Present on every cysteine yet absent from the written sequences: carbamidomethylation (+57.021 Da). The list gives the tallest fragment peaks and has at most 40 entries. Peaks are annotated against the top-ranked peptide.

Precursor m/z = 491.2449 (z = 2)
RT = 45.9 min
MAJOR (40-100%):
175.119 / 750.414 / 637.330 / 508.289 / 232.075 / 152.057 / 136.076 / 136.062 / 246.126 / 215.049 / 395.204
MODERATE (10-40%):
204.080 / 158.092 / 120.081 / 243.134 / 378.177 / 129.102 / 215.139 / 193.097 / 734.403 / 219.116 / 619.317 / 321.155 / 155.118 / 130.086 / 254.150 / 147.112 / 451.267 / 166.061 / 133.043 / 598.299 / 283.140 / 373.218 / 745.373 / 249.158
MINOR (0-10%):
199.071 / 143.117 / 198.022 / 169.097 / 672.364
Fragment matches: y1 +R at 175.12 | y3 +GY at 395.20 | y4 +I at 508.29 | y5 +E at 637.33 | y6 +I at 750.41 | b2 +AC at 232.08 | y1-NH3 at 158.09 | y2-NH3 at 321.16 | y3-NH3 at 378.18 | y5-H2O at 619.32 | a2 at 204.08 | internal-IE-CO at 215.14 | internal-IE at 243.13 | imm C(cam) at 133.04 | imm Y at 136.08
Hits:
1) ACIEIGYR (99%)
Monoisotopic mass: 980.4750 Da
Precursor mass error: +0.3 ppm
Explained intensity: 58%
Backbone bonds with an ion: 5 of 7
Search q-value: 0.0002
Measured neutral mass: 980.475 Da
Cleavage: one end was not made by the enzyme
Residues whose order the peaks leave open: A1-C2, G6-Y7

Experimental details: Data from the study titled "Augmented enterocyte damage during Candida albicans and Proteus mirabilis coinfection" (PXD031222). Species listed for the study: Candida albicans and Proteus mirabilis HI4320. Conditions of this sample: strain: HI4320; medium: KBM cell culture medium; treatment: none (unconditioned medium); time: 5 h. Proteins were digested with trypsin. Instrument for these spectra: Q Exactive HF.